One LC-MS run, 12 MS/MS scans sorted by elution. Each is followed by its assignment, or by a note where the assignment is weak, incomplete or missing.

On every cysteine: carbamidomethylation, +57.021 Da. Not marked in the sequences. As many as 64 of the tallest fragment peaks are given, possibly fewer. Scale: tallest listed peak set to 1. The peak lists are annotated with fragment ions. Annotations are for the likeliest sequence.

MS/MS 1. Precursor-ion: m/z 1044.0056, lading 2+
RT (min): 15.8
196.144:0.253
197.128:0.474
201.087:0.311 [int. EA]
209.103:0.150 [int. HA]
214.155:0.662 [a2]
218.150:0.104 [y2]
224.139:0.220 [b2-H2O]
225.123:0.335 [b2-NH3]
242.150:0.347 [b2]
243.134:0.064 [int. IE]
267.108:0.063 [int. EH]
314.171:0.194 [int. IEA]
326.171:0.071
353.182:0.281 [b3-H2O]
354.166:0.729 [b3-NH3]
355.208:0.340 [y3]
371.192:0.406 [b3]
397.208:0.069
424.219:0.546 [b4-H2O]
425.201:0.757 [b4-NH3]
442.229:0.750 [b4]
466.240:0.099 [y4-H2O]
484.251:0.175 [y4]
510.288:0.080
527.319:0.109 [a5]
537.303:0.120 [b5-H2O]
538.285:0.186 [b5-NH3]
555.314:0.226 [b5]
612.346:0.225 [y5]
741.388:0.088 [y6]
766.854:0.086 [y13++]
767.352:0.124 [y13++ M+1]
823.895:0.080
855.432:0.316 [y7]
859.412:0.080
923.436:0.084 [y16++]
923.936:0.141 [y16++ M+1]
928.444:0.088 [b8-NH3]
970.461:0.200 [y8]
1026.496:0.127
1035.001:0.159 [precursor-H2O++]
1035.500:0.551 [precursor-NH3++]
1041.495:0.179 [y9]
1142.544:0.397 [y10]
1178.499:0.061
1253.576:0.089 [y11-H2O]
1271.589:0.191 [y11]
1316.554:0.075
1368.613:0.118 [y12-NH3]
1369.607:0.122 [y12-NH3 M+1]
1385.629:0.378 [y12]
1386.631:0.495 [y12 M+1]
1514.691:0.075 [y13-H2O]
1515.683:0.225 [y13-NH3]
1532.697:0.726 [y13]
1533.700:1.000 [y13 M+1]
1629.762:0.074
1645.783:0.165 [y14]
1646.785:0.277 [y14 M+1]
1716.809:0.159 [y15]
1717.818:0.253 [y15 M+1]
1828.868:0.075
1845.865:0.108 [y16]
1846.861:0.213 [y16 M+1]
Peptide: QIEAIFNETADNEKEHAK (near certain)
Chemical formula: C89H139N25O33; Explained intensity: 90%; Bonds covered: 15 of 17

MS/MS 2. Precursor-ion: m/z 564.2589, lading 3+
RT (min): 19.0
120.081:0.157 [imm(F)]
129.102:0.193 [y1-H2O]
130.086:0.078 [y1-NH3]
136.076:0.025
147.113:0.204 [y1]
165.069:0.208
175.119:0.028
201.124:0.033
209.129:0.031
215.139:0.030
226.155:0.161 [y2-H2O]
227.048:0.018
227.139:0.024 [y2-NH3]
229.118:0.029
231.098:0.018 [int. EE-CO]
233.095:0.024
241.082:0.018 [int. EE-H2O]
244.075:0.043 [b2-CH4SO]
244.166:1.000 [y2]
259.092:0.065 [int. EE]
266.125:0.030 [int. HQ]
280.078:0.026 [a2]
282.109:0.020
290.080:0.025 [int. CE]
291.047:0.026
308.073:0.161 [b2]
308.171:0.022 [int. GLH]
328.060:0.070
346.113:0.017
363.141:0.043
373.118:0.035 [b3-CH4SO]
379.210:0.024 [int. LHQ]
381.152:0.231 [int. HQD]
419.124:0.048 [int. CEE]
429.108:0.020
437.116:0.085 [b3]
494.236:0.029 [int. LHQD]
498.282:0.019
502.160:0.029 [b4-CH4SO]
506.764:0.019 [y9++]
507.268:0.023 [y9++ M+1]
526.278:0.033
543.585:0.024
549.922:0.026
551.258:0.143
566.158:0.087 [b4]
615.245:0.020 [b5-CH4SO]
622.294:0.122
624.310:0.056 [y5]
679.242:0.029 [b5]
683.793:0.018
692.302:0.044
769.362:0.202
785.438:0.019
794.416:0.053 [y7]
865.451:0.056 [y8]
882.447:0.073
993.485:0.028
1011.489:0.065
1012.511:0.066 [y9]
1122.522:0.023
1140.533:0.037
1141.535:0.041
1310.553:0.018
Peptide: M(+15.99)CEEIFAGLHQDPK (near certain)
Chemical formula: C72H111N19O24S2; Explained intensity: 67%; Bonds covered: 9 of 13

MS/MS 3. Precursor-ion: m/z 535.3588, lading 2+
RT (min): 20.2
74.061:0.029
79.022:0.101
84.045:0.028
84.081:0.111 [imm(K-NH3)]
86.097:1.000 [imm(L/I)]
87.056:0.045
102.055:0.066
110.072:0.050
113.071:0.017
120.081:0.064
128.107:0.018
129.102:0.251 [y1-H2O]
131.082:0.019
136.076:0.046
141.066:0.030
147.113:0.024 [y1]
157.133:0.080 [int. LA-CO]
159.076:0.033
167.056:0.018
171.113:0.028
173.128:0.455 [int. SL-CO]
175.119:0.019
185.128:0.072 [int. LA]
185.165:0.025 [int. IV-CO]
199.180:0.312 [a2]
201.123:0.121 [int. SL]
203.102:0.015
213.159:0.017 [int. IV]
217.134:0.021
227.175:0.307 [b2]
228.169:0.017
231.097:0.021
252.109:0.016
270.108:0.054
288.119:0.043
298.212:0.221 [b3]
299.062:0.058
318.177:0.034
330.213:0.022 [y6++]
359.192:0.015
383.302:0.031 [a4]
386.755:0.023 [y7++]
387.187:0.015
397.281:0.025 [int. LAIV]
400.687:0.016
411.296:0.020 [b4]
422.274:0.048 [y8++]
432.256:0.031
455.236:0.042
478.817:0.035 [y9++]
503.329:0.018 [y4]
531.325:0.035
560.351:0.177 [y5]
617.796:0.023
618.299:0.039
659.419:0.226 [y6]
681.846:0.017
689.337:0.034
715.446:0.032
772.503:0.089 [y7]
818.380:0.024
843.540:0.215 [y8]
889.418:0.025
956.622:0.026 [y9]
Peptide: ILAIVGSLRK (near certain)
Chemical formula: C49H92N14O12; Explained intensity: 76%; Bonds covered: 7 of 9

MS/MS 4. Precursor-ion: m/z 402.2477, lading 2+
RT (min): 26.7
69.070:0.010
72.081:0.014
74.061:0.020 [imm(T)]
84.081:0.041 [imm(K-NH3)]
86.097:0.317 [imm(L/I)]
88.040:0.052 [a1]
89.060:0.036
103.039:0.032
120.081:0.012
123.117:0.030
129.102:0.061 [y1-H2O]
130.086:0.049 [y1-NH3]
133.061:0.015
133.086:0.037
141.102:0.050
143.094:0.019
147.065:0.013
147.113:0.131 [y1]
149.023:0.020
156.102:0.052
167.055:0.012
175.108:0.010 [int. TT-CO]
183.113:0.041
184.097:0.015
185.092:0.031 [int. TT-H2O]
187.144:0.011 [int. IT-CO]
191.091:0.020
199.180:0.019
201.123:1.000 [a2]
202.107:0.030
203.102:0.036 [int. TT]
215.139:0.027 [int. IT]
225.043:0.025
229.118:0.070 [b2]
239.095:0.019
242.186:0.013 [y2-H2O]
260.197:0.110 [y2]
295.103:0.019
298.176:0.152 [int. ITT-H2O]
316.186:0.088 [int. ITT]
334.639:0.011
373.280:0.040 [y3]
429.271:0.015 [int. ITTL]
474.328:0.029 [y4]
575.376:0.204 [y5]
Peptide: DITTLIK (very likely)
Chemical formula: C36H66N8O12; Explained intensity: 82%; Bonds covered: 5 of 6

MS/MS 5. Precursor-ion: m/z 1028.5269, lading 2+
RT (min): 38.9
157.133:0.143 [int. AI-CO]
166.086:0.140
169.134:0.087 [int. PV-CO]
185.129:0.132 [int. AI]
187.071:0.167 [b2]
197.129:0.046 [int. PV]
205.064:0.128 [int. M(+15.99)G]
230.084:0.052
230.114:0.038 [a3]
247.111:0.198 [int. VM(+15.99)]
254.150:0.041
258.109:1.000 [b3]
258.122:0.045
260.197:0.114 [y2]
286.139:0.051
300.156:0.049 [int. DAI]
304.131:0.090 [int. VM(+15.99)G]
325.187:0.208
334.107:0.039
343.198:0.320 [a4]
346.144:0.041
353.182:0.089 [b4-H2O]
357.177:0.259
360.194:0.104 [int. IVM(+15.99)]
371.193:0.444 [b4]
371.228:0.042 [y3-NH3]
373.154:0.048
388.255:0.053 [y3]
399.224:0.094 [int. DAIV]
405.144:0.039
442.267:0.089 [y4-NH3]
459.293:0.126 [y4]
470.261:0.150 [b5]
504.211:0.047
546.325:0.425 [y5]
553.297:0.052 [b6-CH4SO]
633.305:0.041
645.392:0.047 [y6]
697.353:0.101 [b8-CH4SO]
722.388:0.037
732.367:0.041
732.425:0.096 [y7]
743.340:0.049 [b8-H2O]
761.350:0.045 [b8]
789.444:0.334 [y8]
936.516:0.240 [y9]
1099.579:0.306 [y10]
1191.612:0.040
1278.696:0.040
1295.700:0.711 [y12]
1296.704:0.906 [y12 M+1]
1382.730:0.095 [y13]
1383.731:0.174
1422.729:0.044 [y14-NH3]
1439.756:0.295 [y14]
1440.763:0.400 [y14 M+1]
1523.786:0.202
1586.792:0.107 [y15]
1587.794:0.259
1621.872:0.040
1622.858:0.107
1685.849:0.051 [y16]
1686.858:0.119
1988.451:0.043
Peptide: ADAIVM(+15.99)GSPVYFGSVSAQLK (near certain)
Chemical formula: C92H146N22O29S; Explained intensity: 79%; Bonds covered: 16 of 19

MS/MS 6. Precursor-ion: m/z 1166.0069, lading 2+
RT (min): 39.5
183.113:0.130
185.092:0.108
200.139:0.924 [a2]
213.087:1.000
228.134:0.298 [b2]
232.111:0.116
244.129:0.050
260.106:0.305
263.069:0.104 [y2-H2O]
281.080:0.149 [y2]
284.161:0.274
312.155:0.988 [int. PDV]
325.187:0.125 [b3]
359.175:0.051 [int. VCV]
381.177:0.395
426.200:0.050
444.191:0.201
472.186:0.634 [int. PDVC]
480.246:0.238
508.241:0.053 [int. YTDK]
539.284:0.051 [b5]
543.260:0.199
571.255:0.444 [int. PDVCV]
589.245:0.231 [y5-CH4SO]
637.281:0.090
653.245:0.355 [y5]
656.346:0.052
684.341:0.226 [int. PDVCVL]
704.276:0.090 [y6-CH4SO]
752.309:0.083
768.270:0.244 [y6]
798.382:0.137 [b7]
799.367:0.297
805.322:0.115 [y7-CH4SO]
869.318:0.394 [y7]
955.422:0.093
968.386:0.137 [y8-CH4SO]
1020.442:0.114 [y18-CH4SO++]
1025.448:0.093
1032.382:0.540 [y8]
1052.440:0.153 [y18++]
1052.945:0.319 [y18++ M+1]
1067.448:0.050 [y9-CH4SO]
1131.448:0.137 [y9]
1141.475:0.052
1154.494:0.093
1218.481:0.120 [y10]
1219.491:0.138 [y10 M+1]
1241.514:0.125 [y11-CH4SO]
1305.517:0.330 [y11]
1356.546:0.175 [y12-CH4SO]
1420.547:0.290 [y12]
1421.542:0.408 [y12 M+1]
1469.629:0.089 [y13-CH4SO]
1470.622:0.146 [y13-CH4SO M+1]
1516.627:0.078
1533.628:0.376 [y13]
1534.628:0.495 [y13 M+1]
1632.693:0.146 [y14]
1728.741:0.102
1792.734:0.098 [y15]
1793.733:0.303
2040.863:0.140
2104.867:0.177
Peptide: NLPDVCVLDSSVYTDKEDM(+15.99)D (near certain)
Chemical formula: C96H151N23O40S2; Explained intensity: 68%; Bonds covered: 14 of 19

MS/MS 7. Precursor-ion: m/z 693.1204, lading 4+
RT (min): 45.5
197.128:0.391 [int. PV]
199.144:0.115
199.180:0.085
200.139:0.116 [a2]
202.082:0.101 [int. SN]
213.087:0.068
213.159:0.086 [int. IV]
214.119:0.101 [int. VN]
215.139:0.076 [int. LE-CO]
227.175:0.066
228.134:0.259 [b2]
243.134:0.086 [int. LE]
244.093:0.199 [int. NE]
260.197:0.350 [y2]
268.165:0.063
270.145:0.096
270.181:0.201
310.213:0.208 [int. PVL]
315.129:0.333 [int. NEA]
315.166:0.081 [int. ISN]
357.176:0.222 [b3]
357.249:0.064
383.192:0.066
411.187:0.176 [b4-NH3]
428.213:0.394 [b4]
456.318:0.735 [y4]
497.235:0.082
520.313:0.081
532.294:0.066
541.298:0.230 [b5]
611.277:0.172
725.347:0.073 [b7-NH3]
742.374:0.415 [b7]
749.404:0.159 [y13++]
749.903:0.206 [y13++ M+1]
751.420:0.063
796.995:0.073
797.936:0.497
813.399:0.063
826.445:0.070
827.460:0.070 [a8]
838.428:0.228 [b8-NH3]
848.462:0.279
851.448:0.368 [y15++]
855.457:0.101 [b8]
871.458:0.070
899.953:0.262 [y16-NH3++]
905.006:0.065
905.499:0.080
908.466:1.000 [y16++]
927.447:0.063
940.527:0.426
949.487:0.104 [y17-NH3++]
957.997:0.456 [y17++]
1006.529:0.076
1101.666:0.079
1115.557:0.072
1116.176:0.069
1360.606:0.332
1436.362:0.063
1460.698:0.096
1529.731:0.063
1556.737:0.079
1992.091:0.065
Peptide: INEAISNIVNGFDGVREENLEPVLK (very likely)
Chemical formula: C121H197N33O41; Explained intensity: 66%; Bonds covered: 11 of 24

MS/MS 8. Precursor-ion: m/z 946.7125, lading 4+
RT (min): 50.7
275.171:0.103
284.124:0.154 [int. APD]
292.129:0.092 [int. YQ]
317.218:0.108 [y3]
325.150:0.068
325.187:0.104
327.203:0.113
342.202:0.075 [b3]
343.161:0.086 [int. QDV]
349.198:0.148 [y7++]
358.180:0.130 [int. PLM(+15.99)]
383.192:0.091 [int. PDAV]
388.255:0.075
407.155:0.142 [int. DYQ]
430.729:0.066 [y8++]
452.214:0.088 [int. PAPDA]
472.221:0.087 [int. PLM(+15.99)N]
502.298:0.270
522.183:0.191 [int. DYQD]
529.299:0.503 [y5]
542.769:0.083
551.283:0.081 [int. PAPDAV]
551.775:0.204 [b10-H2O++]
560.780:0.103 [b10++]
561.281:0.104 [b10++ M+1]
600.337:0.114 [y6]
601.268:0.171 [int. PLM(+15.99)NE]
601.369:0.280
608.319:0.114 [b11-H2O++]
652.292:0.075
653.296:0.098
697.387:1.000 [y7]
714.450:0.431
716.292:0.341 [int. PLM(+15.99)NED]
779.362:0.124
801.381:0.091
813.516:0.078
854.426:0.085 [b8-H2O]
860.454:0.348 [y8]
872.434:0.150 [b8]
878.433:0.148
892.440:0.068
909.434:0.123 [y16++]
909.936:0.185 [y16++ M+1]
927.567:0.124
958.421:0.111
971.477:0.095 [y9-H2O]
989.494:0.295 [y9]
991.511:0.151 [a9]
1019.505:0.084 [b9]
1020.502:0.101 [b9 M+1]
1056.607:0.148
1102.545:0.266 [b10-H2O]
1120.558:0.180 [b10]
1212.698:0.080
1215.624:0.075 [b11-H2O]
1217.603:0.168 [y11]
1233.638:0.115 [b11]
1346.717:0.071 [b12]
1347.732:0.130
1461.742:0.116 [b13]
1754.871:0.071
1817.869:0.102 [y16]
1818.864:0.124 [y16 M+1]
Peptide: EIVKDTADFTLLDYQDVPLM(+15.99)NEDIEYPAPDAVK (very likely)
Chemical formula: C169H259N37O59S; Explained intensity: 71%; Bonds covered: 15 of 32

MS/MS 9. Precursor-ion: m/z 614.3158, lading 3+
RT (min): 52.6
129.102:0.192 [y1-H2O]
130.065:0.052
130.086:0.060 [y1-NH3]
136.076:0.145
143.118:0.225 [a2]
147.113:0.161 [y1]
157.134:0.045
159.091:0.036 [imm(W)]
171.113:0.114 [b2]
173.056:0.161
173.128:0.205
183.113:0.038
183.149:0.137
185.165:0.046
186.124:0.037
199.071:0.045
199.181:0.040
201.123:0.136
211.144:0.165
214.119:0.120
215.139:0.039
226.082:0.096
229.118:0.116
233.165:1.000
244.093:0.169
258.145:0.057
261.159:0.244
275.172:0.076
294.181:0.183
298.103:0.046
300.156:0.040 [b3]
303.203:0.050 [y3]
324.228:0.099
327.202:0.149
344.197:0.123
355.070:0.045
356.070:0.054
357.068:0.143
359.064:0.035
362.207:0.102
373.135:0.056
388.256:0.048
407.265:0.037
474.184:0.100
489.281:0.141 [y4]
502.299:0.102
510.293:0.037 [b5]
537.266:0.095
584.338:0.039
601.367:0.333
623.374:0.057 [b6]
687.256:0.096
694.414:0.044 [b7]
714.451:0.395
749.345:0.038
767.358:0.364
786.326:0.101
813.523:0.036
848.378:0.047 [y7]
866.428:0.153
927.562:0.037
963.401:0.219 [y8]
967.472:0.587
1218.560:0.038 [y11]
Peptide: AVEPLIAALDDEDWGVK (near certain)
Chemical formula: C83H129N19O28; Explained intensity: 18%; Bonds covered: 10 of 16

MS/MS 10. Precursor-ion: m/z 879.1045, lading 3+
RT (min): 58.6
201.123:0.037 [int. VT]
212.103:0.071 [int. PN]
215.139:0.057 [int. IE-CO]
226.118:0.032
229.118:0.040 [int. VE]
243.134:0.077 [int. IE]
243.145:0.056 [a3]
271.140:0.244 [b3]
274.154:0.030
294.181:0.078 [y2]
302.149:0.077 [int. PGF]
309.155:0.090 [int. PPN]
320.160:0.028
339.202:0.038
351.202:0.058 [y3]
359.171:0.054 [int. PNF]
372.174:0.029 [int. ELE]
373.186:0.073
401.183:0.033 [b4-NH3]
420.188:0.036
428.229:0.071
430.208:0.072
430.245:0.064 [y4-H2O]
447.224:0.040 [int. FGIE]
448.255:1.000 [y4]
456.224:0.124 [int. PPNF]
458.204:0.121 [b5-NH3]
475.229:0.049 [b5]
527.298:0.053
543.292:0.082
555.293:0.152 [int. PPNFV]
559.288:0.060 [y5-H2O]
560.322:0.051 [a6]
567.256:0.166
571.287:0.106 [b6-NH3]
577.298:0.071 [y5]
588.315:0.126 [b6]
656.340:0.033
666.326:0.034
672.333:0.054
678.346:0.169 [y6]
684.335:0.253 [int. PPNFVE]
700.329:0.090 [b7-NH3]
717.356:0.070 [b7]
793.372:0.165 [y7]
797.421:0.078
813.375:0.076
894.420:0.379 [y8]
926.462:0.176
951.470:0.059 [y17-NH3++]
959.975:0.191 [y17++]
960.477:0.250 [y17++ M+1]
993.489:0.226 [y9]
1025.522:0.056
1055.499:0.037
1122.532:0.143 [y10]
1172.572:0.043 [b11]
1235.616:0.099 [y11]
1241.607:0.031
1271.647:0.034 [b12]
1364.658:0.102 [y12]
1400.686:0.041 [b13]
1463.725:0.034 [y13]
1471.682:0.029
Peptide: GNVFGIEPPNFVELEVTDTEPGFK (near certain)
Chemical formula: C121H179N27O39; Explained intensity: 81%; Bonds covered: 16 of 23

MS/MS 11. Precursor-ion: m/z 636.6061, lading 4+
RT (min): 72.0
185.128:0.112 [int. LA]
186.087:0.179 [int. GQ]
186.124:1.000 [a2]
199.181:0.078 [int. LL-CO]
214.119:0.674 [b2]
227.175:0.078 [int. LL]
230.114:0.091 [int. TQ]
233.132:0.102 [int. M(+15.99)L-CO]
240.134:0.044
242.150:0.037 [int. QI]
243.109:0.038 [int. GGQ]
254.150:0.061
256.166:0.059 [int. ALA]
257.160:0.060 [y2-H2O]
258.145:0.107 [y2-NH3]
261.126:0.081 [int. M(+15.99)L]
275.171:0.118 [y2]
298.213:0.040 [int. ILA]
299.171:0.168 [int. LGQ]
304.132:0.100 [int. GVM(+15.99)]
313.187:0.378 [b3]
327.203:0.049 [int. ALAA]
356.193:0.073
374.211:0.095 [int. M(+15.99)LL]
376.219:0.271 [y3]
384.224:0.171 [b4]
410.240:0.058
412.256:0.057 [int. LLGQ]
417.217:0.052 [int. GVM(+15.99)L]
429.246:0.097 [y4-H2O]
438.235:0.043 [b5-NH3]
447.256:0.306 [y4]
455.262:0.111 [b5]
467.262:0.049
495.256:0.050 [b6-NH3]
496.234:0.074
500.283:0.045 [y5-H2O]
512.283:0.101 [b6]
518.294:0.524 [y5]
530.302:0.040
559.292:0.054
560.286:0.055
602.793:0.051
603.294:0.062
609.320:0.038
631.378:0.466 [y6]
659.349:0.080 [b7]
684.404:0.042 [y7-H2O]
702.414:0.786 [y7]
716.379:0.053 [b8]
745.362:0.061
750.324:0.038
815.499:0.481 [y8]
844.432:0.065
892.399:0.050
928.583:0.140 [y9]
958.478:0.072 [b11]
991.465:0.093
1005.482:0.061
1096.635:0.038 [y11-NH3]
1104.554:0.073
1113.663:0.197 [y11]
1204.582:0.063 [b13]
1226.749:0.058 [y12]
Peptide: NVVAAGFGGQGVM(+15.99)LLGQILALAATQK (near certain)
Chemical formula: C113H191N31O33S; Explained intensity: 88%; Bonds covered: 19 of 25

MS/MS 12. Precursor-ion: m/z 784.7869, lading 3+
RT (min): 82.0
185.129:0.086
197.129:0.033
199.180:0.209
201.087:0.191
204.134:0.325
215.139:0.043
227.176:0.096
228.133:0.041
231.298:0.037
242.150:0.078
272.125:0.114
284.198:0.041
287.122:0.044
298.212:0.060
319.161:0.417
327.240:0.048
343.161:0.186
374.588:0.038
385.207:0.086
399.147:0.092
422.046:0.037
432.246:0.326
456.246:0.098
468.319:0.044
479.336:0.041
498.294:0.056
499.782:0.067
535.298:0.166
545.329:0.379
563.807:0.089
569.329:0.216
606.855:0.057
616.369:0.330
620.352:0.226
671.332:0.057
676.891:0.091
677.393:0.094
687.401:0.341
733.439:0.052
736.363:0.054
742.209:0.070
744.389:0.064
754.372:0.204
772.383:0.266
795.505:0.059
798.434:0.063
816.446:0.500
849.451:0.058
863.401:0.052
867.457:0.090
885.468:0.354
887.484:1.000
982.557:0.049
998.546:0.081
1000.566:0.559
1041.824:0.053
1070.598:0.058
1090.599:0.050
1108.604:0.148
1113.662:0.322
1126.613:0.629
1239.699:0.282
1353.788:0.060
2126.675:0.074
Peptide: unknown

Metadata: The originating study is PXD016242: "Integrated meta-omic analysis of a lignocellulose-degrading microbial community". Conditions of this sample: organism: SEM1b microbial consortium (Ruminiclostridium thermocellum, Coprothermobacter proteolyticus, Methanothermobacter thermautotrophicus and others); material: cells from culture; medium: spruce cellulose medium; time: 13 h. The protease here was trypsin. Setup: Q Exactive, HCD.